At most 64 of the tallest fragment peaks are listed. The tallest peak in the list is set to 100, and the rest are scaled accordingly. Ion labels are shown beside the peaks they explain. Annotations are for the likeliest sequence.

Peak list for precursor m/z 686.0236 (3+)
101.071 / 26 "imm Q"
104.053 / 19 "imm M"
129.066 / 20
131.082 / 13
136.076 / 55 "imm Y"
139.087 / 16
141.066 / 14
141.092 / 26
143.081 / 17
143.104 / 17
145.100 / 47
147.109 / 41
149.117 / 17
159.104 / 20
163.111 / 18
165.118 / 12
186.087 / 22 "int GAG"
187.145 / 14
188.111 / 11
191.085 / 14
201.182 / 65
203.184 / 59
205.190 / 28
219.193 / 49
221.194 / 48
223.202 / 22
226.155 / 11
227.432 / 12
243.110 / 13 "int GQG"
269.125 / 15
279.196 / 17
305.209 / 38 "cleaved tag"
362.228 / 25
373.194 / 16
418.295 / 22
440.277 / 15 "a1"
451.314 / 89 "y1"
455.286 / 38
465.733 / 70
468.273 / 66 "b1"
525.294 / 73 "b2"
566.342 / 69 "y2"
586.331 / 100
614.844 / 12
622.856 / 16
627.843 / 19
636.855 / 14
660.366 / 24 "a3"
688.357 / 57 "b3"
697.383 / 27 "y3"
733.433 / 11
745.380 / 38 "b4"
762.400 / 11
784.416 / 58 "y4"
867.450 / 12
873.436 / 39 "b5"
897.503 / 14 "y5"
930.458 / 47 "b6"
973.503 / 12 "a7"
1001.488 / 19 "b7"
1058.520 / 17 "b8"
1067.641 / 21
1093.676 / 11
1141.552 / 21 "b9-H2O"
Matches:
- [iTRAQ8plex]-YGYGQGAGTLSMDK[iTRAQ8plex]	very strong
Modified residues: an iTRAQ 8-plex tag on the N-terminus and an iTRAQ 8-plex tag on K14; Theoretical neutral mass: 2055.0556 Da; Error: -3.2 ppm; Explained intensity: 45%; Backbone bonds with an ion: 13 of 13; Protein match: Cysteine and glycine-rich protein 1 (CSRP1, A0A8C2R4C2); Protein positions: 118-131

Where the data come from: The sample comes from Capra hircus. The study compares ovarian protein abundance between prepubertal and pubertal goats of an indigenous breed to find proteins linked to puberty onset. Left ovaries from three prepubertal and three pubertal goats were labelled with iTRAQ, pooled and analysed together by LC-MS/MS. Sample conditions: strain: Anhui white goat; material: ovary; itraq mix: prepubertal and pubertal ovaries. Enzyme used for proteolysis: trypsin. Instrument used: Q Exactive HF.